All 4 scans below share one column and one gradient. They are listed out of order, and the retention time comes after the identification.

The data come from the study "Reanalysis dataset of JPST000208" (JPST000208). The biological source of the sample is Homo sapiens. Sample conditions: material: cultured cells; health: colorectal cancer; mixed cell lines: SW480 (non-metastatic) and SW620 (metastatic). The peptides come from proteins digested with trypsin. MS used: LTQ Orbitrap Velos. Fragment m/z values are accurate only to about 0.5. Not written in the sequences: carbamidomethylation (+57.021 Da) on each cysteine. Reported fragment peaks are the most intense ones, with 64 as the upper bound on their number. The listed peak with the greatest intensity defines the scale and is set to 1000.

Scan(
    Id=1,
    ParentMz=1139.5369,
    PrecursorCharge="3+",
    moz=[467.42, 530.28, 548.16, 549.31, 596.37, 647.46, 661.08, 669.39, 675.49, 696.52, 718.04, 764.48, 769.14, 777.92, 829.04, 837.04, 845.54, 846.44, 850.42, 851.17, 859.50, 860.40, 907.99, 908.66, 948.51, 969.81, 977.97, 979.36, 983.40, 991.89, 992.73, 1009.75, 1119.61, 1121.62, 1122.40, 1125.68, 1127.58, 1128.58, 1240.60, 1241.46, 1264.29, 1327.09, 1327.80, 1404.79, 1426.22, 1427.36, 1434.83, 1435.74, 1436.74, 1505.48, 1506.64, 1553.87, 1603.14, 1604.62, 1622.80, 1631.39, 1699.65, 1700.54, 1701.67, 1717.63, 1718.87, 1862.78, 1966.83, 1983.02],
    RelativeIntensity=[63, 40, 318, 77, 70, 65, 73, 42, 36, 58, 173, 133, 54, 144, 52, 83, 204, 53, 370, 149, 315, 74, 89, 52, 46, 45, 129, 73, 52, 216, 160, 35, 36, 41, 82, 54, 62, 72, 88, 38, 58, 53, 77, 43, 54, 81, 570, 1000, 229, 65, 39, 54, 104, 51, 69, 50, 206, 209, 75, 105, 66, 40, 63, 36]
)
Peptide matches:
- RRPHKEEEEEAYYPPAPPPYSETDSQASR (confidence 0.99)
Assigned peaks: 467.42: b7²⁺, 548.16: y5, 549.31: y5 13C, 596.37: b9²⁺, 647.46: a5, 661.08: b10²⁺, 669.39: y12²⁺, 675.49: b5, 696.52: b11²⁺, 718.04: y13²⁺, 764.48: y7, 777.92: b12²⁺, 850.42: y16²⁺, 859.50: b13²⁺, 907.99: b14²⁺, 991.89: b16²⁺, 1125.68: y10-H2O, 1128.58: b19-H2O²⁺, 1240.60: y11, 1241.46: y11 13C, 1327.09: b22²⁺, 1426.22: b24-H2O²⁺, 1434.83: y13, 1699.65: y16 or b13-H2O, 1717.63: b13, 1862.78: y17, 1983.02: b16
Eluted at 30.1 min

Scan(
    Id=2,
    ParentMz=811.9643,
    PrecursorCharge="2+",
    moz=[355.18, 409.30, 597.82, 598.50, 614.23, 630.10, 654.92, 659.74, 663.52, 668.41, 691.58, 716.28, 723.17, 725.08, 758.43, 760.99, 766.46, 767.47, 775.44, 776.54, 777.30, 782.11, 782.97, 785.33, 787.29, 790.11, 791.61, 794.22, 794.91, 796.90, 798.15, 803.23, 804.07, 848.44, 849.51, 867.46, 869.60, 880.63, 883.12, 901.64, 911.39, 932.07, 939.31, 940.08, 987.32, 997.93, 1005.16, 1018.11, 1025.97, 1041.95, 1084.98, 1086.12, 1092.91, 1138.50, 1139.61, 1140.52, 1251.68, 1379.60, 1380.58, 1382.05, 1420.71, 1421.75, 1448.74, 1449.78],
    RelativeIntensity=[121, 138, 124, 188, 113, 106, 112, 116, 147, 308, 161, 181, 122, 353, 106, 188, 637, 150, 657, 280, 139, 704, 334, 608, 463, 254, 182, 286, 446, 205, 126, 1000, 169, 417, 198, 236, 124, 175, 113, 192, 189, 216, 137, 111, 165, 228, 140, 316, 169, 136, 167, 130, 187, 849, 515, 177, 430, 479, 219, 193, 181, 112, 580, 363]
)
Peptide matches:
- SRKLPHELCTLIR (confidence 0.99)
Assigned peaks: 355.18: b3-NH3, 668.41: b11²⁺, 725.08: b12²⁺, 775.44: y6, 776.54: y6 13C, 803.23: prec-H2O²⁺, 848.44: b7, 849.51: b7 13C, 1138.50: y9, 1139.61: y9 13C, 1251.68: y10, 1379.60: y11, 1380.58: y11 13C, 1448.74: b12, 1449.78: b12 13C
Eluted at 34.3 min

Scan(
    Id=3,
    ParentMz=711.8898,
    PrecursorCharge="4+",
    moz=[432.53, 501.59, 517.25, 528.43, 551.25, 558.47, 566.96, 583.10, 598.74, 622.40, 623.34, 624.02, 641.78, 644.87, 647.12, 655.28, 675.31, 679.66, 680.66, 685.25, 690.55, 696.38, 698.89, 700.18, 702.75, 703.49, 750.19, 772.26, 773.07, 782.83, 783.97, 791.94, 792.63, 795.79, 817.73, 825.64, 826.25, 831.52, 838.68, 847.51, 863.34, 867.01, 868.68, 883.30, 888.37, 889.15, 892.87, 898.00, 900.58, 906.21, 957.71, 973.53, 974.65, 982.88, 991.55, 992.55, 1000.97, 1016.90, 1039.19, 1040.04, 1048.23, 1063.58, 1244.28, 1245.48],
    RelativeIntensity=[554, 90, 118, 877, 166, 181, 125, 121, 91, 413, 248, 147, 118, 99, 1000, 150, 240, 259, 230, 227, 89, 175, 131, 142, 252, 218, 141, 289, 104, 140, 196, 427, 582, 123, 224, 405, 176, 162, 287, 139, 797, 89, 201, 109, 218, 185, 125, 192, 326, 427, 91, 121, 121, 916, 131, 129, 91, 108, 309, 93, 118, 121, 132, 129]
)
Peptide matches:
- EKLCFLDKVEPHATIAEIKNLFTK (confidence 0.99)
Assigned peaks: 528.43: y14³⁺, 622.40: y5, 647.12: y17³⁺, 750.19: y6, 791.94: y14²⁺, 825.64: y21³⁺, 863.34: y7, 888.37: b7-H2O, 906.21: b7 or y16²⁺, 991.55: b17²⁺, 1048.23: b18²⁺, 1063.58: y9
Eluted at 70.2 min

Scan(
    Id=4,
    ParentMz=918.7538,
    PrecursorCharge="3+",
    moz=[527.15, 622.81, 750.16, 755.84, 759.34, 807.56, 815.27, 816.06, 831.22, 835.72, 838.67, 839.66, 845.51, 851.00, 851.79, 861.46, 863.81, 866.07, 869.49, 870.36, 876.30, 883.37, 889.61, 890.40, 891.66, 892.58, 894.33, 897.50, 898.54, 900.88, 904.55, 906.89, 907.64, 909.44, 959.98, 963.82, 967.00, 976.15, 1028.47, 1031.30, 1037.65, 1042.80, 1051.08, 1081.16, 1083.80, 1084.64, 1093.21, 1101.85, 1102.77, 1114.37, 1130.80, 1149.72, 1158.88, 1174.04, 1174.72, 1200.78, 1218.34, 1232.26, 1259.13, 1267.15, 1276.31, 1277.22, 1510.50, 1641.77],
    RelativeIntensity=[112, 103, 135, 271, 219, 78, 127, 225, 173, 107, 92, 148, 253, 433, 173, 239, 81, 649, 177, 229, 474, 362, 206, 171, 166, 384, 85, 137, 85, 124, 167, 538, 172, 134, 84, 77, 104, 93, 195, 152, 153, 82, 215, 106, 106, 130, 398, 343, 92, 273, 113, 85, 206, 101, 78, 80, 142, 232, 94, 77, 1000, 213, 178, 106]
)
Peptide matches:
- GYAFIEYEHERDMHSAYKHADGK (confidence 0.99)
Assigned peaks: 527.15: y5, 622.81: y11²⁺ or b15³⁺, 755.84: b12²⁺, 851.00: b21³⁺, 870.36: b22³⁺, 889.61: y8, 891.66: y15²⁺, 959.98: b16-H2O²⁺, 1037.65: y17²⁺, 1093.21: y18-H2O²⁺, 1101.85: y18²⁺, 1114.37: b18²⁺, 1158.88: y19²⁺, 1174.04: b19-H2O²⁺, 1232.26: y20²⁺, 1267.15: b21-H2O²⁺, 1276.31: b21²⁺, 1510.50: b12, 1641.77: b13
Eluted at 32.9 min